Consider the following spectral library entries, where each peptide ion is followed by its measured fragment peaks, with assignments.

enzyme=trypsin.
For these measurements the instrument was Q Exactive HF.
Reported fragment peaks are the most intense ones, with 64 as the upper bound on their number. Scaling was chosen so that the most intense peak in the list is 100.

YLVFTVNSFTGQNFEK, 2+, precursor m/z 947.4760
136.076 14 immonium Y
249.161 44 a2
277.156 100 b2
330.185 16
331.206 10
348.192 13 internal-VFT
376.219 30 b3
376.234 21
378.205 12
423.234 11
429.248 11
460.233 14
520.235 11 y4-NH3
523.281 10 b4
525.273 12
537.256 15 y4
537.286 14
558.326 20
606.323 14 b5-H2O
606.348 15
624.337 19 b5
678.303 10
704.342 13 y6-H2O
705.391 29 b6-H2O
722.350 42 y6
723.401 10 b6
800.402 14 y14-H2O^2
806.352 10 y7-NH3
823.381 22 y7
823.413 46
855.480 16
861.417 10
864.418 28
899.489 12
902.465 11
929.470 10
934.430 10
938.492 15
970.415 13
970.456 20 y8
970.483 22
993.492 13
1008.596 17
1057.485 23 y9
1057.531 20
1058.505 13
1077.500 12
1154.527 19 y10-NH3
1171.514 50 y10
1171.562 79
1171.586 27
1183.628 15
1224.578 26
1270.586 34
1270.625 46 y11
1281.600 10
1337.658 12
1354.659 18
1371.641 53 y12
1371.691 46
1372.609 10
1518.734 11 y13
2583.177 12
2840.910 15
Confidence in the match: 99%

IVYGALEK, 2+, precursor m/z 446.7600
136.078 1 immonium Y
185.165 11 a2
213.160 9 b2
221.090 2 internal-YG
258.146 2 y2-H2O
276.157 3 y2
292.130 5 internal-YGA
368.807 3
368.856 2
371.191 1 internal-GALE
389.229 1
389.246 3 y3
405.214 1 internal-YGAL
460.275 1 y4
517.299 11 y5
618.353 1
680.364 100 y6
779.430 20 y7
1677.876 1
Confidence in the match: 99%

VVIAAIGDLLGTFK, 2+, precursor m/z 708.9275
120.079 6 immonium F
157.133 8
171.146 24 a2
185.126 7
199.143 39 b2
235.111 8
242.155 6
256.168 21 internal-IAA
284.200 12
286.147 7
294.185 6 y2
312.223 27 b3
312.246 7
341.216 20
341.262 6
355.231 17
362.165 7
383.249 6
383.265 22 b4
395.241 10
399.216 7
426.311 12 a5
452.253 29 y4
454.303 50 b5
468.320 12
496.350 6
541.304 6
553.324 8 y11^2
565.329 26 y5
567.387 27 b6
609.864 20 y12^2
624.404 9 b7
656.399 8
678.413 17 y6
682.625 6
739.451 8
793.457 21 y7
832.455 7 y8-H2O
850.416 7
850.428 21
850.459 100
850.474 73 y8
850.490 84
852.522 8 b9
891.444 6
963.522 13
963.558 74 y9
963.590 21
965.607 6 b10
1022.620 6 b11
1034.568 26
1034.583 35 y10
1034.598 63
1034.628 15
1105.582 10
1105.619 44 y11
1105.651 15
1105.671 34 b12-H2O
1106.638 8
1218.688 49 y12
1218.739 44
1219.758 6
1415.836 23
1465.743 9
Confidence in the match: 99%